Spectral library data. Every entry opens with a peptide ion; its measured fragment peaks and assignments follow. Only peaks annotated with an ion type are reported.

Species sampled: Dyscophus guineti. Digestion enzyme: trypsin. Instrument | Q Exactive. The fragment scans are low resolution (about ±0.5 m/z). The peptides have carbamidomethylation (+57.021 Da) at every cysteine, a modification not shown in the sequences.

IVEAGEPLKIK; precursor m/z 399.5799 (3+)
185.03|15 = a2
213.01|14 = b2
392.67|3 = y7 2+
428.68|8 = y8 2+
483.68|20 = y9-H2O 2+ or y4-H2O
492.73|100 = y9 2+
501.49|2 = y4
542.28|8 = y10 2+
598.56|1 = y5
Match probability: 99%